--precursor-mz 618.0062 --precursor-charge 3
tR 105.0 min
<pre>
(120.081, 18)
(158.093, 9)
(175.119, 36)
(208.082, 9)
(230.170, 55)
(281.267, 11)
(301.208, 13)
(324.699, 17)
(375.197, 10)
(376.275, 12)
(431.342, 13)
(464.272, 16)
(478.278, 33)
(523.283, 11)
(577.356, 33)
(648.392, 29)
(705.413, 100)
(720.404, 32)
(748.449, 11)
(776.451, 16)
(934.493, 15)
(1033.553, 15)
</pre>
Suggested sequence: [TMT6plex]-AYLAGAAADVIEFGVR
Confidence in the match: 0.99
Calculated mass: 1851.0093 Da
Precursor mass error: -6.8 ppm
Explained intensity: 82%
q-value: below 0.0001
Assignments: 120.081 is F immonium; 158.093 is y1-NH3; 175.119 is y1; 230.170 is tag ion; 301.208 is b1; 464.272 is b2; 478.278 is y4; 577.356 is b3; 648.392 is b4; 705.413 is b5; 720.404 is y6; 776.451 is b6; 934.493 is y8; 1033.553 is b9

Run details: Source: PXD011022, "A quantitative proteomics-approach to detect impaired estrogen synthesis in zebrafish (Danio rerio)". Source species: Danio rerio. Conditions of this sample: material: testis; time: 21 days exposure. Digest: trypsin. Measurements were performed with Q Exactive as the instrument.